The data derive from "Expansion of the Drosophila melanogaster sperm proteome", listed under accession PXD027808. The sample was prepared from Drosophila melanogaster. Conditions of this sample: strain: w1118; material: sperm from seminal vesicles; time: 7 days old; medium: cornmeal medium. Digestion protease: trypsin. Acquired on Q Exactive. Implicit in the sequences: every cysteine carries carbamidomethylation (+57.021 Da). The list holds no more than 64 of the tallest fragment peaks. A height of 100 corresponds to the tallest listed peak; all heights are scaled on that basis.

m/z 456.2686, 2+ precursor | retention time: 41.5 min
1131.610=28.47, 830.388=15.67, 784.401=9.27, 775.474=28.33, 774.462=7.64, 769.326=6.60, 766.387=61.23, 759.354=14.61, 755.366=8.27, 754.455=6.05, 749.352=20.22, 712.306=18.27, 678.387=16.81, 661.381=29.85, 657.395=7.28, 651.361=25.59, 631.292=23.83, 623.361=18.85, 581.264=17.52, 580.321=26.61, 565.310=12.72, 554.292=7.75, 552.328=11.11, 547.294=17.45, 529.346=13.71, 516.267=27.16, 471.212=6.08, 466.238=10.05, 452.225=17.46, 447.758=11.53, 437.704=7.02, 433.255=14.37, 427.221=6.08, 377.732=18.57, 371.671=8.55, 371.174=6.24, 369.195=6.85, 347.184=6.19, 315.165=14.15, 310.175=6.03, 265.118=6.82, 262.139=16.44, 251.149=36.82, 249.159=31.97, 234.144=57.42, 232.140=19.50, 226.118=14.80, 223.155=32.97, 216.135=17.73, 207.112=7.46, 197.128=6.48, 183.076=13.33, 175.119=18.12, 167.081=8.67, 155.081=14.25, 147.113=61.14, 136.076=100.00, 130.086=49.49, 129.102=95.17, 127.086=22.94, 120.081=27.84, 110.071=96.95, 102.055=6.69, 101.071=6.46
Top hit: HLNSLISK
Conf.: confident
Other contenders: -
Mods: none | Calculated monoisotopic mass: 910.5236 Da | Error: -1.1 ppm | Bonds covered: 6 of 7 | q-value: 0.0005 | From protein: Dynein, axonemal, heavy chain 3, isoform D (Dnah3, Q9VZ77) | Residues: 625-632 | Order not fixed by the main ion series: N3-S4
Fragment ions:
y(1) +K 147.113
y(2) +S 234.144
y(6) 661.381
y(7) +L 774.462
b(2) +HL 251.149
b(4) +NS 452.225
b(5) +L 565.310
b(6) +I 678.387
y(1)-H2O 129.102
y(1)-NH3 130.086
y(2)-H2O 216.135
b(3)-H2O 347.184
b(5)-H2O 547.294
a(2) 223.155
precursor-NH3(2+) 447.758
int LNS 315.165
immonium H 110.071
Looks chimeric with: LYEEAQDFHGR [z=3] - y(1) 175.119, y(2) 232.140, y(3) 369.195, y(4) 516.267, y(5) 631.292, y(6) 759.354, y(7) 830.388